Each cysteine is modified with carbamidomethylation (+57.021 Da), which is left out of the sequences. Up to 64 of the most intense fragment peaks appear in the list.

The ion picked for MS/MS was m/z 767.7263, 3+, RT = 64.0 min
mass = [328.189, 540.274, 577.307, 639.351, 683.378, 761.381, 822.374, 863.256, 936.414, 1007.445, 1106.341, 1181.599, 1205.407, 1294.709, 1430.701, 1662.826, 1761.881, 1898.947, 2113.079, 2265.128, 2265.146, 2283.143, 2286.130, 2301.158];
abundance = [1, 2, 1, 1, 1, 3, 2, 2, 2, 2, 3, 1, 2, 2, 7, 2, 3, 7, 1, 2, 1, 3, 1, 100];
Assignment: TSTIHVDVEKAIANEDAFNAR, probability 0.90
Modified residues: none
Source protein: Minor head protein (A0AB39AIH1)
Residues the ladder does not order: T1-S2, T3-I4, D7-A11, E15-R21
Peaks accounted for: 822.374 y7 | 936.414 y8 | 1007.445 y9 | 1662.826 y15 | 1761.881 y16 | 1898.947 y17 | 2113.079 y19 | 540.274 b5 | 639.351 b6 | 1181.599 b11 | 1294.709 b12 | 683.378 b13^2 | 1430.701 y13-18 | 2301.158 precursor

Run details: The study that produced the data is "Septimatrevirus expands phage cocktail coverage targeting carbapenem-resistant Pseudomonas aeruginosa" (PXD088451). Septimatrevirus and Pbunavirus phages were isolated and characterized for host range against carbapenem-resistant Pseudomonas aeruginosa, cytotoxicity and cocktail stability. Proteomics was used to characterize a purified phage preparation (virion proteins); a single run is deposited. Proteolysis was carried out with trypsin. Spectra were acquired on timsTOF HT.